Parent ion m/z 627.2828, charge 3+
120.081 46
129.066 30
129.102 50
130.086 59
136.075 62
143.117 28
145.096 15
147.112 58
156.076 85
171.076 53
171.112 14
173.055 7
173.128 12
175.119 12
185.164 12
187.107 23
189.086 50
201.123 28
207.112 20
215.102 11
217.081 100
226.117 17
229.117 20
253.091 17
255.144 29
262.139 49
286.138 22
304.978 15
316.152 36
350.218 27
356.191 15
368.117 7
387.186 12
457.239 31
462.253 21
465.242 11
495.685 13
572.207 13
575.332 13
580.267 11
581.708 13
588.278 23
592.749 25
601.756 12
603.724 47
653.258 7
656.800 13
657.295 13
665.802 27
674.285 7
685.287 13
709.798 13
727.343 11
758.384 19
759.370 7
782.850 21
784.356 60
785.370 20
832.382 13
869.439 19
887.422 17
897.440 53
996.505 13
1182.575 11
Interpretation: TDVAYPAGFMDVISIDK and a calcium ion in place of two protons (+37.947 Da), position not fixed by the fragments
Chance of being right: 90%
Protein match: 40S ribosomal protein S4 (Rps4l, Q3V1Z5)
Species: Mus musculus
Fragment matches:
- immonium F, 120.081
- y1-H2O, 129.102
- y1-NH3, 130.086
- immonium Y, 136.075
- y1, 147.112
- a2, 189.086
- b2, 217.081
- internal PAG, 226.117
- y2, 262.139
- internal DVA, 286.138
- b3, 316.152
- b4, 387.186
- y4, 462.253
- y5, 575.332
- y12-H2O++, 656.800
- y12-NH3++, 657.295
- y12++, 665.802
- y14++, 782.850
- y15++, 832.382

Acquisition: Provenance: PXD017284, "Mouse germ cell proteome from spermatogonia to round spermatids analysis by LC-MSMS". Organism of origin: Mus musculus. Digestion: trypsin. Spectra were acquired by HCD fragmentation; the instrument was Q Exactive HF.